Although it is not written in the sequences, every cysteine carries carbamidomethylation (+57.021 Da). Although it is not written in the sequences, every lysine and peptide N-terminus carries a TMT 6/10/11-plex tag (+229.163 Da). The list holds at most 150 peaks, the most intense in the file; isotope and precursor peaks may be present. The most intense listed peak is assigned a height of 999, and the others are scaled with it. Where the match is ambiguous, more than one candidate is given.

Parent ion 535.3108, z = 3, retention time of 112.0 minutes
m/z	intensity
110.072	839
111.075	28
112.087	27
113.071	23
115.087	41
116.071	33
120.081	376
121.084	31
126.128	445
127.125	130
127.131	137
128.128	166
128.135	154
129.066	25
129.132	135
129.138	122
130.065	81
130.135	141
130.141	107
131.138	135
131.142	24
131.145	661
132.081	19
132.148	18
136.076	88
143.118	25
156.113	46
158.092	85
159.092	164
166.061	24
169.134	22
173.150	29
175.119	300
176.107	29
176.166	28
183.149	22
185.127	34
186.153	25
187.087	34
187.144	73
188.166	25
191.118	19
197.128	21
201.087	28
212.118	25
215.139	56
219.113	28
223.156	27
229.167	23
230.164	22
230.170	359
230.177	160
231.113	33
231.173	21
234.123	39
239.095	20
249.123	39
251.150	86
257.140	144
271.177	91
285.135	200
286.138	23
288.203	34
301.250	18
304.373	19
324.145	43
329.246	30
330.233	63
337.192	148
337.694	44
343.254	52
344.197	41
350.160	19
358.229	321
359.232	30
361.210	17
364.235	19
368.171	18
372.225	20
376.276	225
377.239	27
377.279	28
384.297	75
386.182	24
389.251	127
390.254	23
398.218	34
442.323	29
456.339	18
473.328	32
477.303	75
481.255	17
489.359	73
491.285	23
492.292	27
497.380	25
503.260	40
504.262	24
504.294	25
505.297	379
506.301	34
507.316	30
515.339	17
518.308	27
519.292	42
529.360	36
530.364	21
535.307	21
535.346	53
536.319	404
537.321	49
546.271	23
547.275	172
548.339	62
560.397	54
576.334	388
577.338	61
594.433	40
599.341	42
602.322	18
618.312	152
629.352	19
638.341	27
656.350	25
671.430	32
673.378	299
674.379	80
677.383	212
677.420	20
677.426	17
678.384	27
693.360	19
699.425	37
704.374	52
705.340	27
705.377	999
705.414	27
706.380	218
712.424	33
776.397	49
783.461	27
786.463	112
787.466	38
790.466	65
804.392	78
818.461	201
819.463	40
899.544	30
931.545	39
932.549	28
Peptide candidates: {"QFAEILHFTLR": "confident"}
Mods: only the fixed ones
Elemental formula: C73[13C]4H119N18[15N]O18
Calculated monoisotopic mass: 1602.9085 Da
Share of listed intensity explained: 73%
Protein match: CYFIP-related Rac1 interactor B (CYRIB, Q9NUQ9)
Taxon: Homo sapiens
Precursor neutral mass: 1602.911 Da
Stretches of unproven order: H7-F8
Assigned peaks: 110.072 is H immonium, 111.075 is H immonium isotope, 112.087 is R-NH3 immonium, 120.081 is F immonium, 121.084 is F immonium isotope, 126.128 is reporter ion, 127.125 is reporter ion, 127.131 is reporter ion, 128.128 is reporter ion, 128.135 is reporter ion, 129.132 is reporter ion, 129.138 is reporter ion, 130.135 is reporter ion, 130.141 is reporter ion, 131.138 is reporter ion, 131.142 is reporter ion, 131.145 is reporter ion, 132.148 is reporter ion isotope, 158.092 is y1-NH3, 175.119 is y1, 187.144 is internal-TL-CO, 191.118 is internal-FA-CO, 197.128 is internal-TL-H2O, 201.087 is internal-AE, 215.139 is internal-TL, 219.113 is internal-FA, 223.156 is internal-LH-CO, 230.170 is tag ion, 231.113 is internal-FT-H2O, 231.173 is tag ion isotope, 249.123 is internal-FT, 251.150 is internal-LH, 257.140 is internal-HF-CO, 271.177 is y2-NH3, 285.135 is internal-HF, 286.138 is internal-HF isotope, 288.203 is y2, 330.233 is a1, 337.192 is y5^2, 337.694 is y5^2 isotope, 358.229 is b1, 359.232 is b1 isotope, 364.235 is internal-ILH, 368.171 is internal-HFT-H2O, 372.225 is y3-NH3, 386.182 is internal-HFT, 389.251 is y3, 390.254 is y3 isotope, 398.218 is internal-LHF, 477.303 is a2, 505.297 is b2, 506.301 is b2 isotope, 518.308 is y4-H2O, 519.292 is y4-NH3, 535.307 is parent^3, 548.339 is a3, 576.334 is b3, 577.338 is b3 isotope, 656.350 is y5-NH3, 673.378 is y5, 674.379 is y5 isotope, 677.383 is a4, 678.384 is a4 isotope, 705.377 is b4, 706.380 is b4 isotope, 786.463 is y6, 787.466 is y6 isotope, 790.466 is a5, 818.461 is b5, 819.463 is b5 isotope, 899.544 is y7, 931.545 is b6, 932.549 is b6 isotope

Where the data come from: The sample was obtained from Homo sapiens. The digest was prepared with trypsin. Mass spectrometer: Q Exactive HF. Fragmentation method: HCD.